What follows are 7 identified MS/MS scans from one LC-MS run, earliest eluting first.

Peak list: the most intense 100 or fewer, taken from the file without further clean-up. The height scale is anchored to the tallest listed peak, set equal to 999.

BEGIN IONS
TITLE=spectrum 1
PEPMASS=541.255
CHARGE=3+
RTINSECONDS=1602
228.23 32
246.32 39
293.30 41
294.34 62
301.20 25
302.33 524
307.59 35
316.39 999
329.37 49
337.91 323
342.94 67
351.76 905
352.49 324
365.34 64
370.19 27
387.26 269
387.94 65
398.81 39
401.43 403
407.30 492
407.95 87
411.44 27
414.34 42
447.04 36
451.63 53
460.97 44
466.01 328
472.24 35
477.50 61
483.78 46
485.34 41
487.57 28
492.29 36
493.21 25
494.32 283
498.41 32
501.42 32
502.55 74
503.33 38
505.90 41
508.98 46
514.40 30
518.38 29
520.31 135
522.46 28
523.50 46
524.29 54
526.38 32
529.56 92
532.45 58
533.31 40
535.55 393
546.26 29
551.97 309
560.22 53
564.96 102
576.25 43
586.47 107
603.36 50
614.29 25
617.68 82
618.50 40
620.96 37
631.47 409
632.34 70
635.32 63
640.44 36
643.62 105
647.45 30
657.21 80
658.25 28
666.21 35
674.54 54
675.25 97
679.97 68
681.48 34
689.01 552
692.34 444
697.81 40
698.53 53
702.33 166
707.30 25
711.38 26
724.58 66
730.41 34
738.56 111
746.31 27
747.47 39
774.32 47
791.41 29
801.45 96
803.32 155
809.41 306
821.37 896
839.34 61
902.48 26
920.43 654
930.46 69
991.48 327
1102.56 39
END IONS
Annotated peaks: 520.31 y4, 635.32 y5 +D, 692.34 y6 +G, 821.37 y7 +E, 920.43 y8 +V, 991.48 y9 +A, 564.96 y10++ +H, 697.81 y12++ +HE, 316.39 b5++, 702.33 b6 +A, 351.76 b6++, 801.45 b7 +V, 401.43 b7++, 930.46 b8 +E, 466.01 b8++, 1102.56 b10 +GD, 551.97 b10++, 689.01 b12++ +C[+57.0215]N, 738.56 b13++ +V, 675.25 y6-NH3, 803.32 y7-H2O, 614.29 b5-NH3, 494.32 b4 or b9++, 631.47 b5 or b11++, 535.55 p-H2O+++
Peptide: ARHEHAVEGDC[+57.0215]NVK (confidence 99%)
Taxon: Pogona vitticeps

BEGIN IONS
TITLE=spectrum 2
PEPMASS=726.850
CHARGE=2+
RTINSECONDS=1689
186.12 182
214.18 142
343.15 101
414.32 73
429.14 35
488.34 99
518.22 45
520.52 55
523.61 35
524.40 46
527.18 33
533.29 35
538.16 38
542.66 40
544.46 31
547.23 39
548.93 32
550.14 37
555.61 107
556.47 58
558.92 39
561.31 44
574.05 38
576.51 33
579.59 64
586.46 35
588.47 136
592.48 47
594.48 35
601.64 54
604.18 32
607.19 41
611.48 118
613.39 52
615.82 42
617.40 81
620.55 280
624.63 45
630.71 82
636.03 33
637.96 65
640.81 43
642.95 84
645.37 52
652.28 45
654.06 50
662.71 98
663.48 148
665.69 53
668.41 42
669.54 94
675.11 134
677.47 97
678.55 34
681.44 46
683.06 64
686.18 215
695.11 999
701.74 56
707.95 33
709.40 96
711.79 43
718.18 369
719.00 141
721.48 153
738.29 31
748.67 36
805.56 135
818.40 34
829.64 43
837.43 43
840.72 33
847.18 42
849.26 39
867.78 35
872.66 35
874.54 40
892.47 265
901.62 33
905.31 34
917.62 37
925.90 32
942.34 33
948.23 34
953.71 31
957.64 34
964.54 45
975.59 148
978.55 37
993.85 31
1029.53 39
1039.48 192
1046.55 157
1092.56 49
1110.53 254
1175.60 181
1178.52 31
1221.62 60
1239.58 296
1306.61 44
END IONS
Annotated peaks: 488.34 y4, 617.40 y5 +E, 805.56 y7 +GM, 892.47 y8 +S, 1039.48 y9 +M[+15.9949], 1110.53 y10 +A, 1239.58 y11 +E, 620.55 y11++, 214.18 b2 +NV, 343.15 b3 +E, 561.31 b5 +AM[+15.9949], 1178.52 b11, 1306.61 b12 +K, 874.54 y8-H2O, 1092.56 y10-H2O, 1221.62 y11-H2O, 611.48 y11-H2O++, 818.40 b8-H2O, 186.12 a2, 533.29 a5, 718.18 p-H2O++
Peptide: NVEAM[+15.9949]SGMEGRKK (confidence 99%)
Taxon: Pogona vitticeps

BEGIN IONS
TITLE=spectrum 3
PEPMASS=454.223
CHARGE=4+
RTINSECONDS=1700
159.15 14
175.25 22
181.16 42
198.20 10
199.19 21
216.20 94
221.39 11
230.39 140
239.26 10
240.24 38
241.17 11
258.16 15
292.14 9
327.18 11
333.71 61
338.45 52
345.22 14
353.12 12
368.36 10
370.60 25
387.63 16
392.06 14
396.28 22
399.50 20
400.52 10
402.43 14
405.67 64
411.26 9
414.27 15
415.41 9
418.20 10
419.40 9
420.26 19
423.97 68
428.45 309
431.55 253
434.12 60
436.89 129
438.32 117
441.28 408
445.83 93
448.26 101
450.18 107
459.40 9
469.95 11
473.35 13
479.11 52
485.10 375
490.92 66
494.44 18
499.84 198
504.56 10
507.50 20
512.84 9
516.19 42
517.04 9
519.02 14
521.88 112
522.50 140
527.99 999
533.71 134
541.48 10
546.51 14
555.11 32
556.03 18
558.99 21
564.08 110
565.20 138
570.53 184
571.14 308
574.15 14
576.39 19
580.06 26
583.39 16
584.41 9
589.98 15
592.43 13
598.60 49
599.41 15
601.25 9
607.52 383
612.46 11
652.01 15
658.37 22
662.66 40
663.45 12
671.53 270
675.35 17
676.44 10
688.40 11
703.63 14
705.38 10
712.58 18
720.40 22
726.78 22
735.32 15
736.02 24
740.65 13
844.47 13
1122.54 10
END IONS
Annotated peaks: 175.25 y1 +R, 230.39 y3++ +QR, 338.45 y5++ +SE, 431.55 y6++ +W, 499.84 y7++ +H, 333.71 y7+++, 564.08 y8++ +Q, 607.52 y9++ +S, 671.53 y10++ +K, 448.26 y10+++, 533.71 y12+++ +EQ, 216.20 b2 +SQ, 441.28 y3-H2O, 658.37 y5-NH3, 199.19 b2-NH3
Peptide: SQEQKSQHWSEQRR (confidence 99%)
Taxon: Pogona vitticeps

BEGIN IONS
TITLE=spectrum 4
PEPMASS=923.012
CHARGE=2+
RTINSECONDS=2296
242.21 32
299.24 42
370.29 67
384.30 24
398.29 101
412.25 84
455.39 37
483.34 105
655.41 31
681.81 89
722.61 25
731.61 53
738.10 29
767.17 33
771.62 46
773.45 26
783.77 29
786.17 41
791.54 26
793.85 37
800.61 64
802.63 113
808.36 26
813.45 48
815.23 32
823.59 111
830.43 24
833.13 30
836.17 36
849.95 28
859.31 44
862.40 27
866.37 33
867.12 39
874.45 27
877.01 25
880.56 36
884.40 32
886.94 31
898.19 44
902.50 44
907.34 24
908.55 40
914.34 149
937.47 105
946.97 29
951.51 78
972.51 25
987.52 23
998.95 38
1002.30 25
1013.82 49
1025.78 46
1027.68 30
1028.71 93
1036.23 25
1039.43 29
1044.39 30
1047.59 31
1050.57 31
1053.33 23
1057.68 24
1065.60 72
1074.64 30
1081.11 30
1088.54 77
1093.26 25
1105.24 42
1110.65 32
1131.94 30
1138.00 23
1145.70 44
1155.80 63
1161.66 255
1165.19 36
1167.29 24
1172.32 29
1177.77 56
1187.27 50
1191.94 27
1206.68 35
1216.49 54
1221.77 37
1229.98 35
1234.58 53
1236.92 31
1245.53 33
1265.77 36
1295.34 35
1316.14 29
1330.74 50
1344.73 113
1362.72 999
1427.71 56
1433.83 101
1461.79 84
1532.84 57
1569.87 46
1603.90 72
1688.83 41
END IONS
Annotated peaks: 412.25 y4, 937.47 y8, 1065.60 y9 +K, 1265.77 y11 +SI, 1362.72 y12 +P, 681.81 y12++, 1461.79 y13 +V, 1532.84 y14 +A, 1603.90 y15 +A, 802.63 y15++, 242.21 b2 +IK, 384.30 b4 +AA, 483.34 b5 +V, 908.55 b9, 1433.83 b13, 1047.59 y9-H2O, 1161.66 y10-NH3, 1344.73 y12-H2O, 1027.68 b10-H2O, 1028.71 b10-NH3, 455.39 a5, 1177.77 a11, 914.34 p-H2O++
Peptide: IKAAVPSIKHC[+57.0215]LDHGAK (confidence 99%)
Taxon: Pogona vitticeps

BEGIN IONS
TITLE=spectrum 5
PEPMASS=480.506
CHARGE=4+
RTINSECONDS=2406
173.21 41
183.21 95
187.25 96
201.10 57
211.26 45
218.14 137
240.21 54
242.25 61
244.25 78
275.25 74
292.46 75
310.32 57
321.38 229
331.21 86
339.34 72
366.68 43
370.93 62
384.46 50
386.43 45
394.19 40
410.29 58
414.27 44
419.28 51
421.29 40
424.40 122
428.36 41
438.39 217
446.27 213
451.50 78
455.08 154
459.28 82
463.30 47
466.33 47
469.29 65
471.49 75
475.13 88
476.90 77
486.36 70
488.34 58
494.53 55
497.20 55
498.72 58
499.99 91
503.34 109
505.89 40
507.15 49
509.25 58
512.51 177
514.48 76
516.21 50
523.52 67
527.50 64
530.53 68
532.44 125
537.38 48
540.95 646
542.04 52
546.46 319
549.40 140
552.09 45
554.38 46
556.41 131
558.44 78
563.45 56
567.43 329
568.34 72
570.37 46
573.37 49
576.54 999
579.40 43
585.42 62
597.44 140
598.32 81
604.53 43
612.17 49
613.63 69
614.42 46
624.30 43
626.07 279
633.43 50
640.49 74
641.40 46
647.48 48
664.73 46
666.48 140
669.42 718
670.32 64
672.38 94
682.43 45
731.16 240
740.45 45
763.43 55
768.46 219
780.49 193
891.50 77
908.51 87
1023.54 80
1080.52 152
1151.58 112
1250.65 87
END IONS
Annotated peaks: 275.25 y2 +KK, 438.39 y3 +Y, 567.43 y4 +E, 666.48 y5 +V, 780.49 y6 +N, 908.51 y7 +Q, 455.08 y7++, 1023.54 y8 +D, 512.51 y8++, 1080.52 y9 +G, 540.95 y9++, 1151.58 y10 +A, 576.54 y10++, 1250.65 y11 +V, 626.07 y11++, 682.43 y12++ +I, 731.16 y13++ +P, 218.14 b2 +GC[+57.0215], 331.21 b3 +L, 459.28 b4 +K, 556.41 b5 +P, 669.42 b6 +I, 768.46 b7 +V, 570.37 b11++, 421.29 y3-NH3, 549.40 y4-H2O, 763.43 y6-NH3, 891.50 y7-NH3, 503.34 y8-H2O++, 568.34 y4 isotope, 670.32 b6 isotope
Peptide: GC[+57.0215]LKPIVAGDQNVEYKK (confidence 99%)
Taxon: Pogona vitticeps

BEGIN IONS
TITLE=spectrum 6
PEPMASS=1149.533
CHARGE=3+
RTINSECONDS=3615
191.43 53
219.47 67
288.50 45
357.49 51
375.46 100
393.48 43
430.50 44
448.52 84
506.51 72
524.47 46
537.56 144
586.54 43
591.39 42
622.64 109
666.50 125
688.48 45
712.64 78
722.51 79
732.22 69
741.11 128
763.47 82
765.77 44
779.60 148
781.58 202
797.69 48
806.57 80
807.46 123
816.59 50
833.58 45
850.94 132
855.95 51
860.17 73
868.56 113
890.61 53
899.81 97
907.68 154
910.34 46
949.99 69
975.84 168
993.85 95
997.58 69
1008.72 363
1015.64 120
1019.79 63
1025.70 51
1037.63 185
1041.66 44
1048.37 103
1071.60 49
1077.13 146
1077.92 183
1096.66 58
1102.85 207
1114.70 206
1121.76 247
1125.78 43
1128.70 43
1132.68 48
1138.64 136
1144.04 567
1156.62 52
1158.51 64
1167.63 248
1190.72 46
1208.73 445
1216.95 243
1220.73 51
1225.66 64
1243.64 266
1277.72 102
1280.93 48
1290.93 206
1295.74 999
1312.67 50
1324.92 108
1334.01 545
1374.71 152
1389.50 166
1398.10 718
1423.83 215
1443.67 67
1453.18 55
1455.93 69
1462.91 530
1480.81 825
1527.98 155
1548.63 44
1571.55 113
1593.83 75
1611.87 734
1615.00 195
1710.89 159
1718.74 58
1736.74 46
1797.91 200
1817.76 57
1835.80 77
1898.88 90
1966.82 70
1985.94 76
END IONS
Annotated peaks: 537.56 y5, 666.50 y6 +E, 779.60 y7 +L, 907.68 y8 +Q, 1008.72 y9 +T, 1121.76 y10 +L, 1208.73 y11 +S, 1295.74 y12 +S, 1423.83 y13 +K, 1480.81 y14 +G, 741.11 y14++, 1611.87 y15 +M, 806.57 y15++, 1710.89 y16 +V, 855.95 y16++, 1797.91 y17 +S, 899.81 y17++, 1898.88 y18 +T, 949.99 y18++, 1985.94 y19 +S, 993.85 y19++, 1102.85 y21++ +MS, 1216.95 y23++ +VE, 1334.01 y25++ +SF, 1398.10 y26++ +E, 1527.98 y28++ +MK, 1571.55 y29++ +S, 1615.00 y30++ +S, 524.47 b5, 781.58 b7 +KE, 868.56 b8 +S, 1015.64 b9 +F, 1114.70 b10 +V, 1243.64 b11 +E, 622.64 b11++, 1374.71 b12 +M, 1548.63 b14 +SS, 1736.74 b16 +TS, 1835.80 b17 +V, 1966.82 b18 +M, 1455.93 b27++, 1190.72 y11-H2O, 1277.72 y12-H2O, 1324.92 y25-H2O++, 1389.50 y26-H2O++, 763.47 b7-H2O, 997.58 b9-H2O, 1096.66 b10-H2O, 1225.66 b11-H2O, 1443.67 b13-H2O, 1718.74 b16-H2O
Peptide: SMSSMKESFVEMSSTSVMGKSSLTQLESSTSR (confidence 99%)
Taxon: Pogona vitticeps

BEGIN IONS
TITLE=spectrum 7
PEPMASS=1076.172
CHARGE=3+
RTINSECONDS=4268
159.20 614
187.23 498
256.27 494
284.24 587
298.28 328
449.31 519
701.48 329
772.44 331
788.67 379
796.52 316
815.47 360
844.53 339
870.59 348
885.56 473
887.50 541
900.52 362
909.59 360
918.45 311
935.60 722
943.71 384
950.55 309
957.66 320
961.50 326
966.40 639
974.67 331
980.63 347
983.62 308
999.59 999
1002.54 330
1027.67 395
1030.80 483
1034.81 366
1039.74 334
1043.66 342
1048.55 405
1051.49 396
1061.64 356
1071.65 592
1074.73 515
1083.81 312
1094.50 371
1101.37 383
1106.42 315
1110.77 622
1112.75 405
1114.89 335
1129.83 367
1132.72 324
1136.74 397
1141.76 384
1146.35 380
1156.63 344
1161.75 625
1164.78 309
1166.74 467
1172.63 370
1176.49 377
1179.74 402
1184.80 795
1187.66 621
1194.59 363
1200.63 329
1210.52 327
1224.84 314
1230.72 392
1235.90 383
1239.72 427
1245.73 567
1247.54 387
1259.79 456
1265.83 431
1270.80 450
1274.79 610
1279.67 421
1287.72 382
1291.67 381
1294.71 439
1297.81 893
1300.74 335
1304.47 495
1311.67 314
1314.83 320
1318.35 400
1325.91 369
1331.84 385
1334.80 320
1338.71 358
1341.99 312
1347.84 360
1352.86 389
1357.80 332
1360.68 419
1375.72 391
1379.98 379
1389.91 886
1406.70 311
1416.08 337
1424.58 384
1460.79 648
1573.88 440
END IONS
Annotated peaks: 449.31 y3 +PWF, 187.23 b2 +SV, 887.50 b8, 1071.65 b10 +IA, 1184.80 b11 +L, 1297.81 b12 +L, 844.53 b15++ +YLN, 1389.91 b25++, 159.20 W immonium
Peptide: SVISDEKKIALLYLNEDEGEEDDDGPWF (confidence 99%)
Taxon: Pogona vitticeps

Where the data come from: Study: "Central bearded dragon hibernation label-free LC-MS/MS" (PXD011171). The origin of the sample is Pogona vitticeps. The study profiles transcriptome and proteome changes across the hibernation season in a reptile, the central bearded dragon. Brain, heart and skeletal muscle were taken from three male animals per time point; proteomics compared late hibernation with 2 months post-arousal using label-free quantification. Digestion enzyme: trypsin. Spectra from Orbitrap Fusion Lumos. The fragment scans are low resolution (about ±0.5 m/z).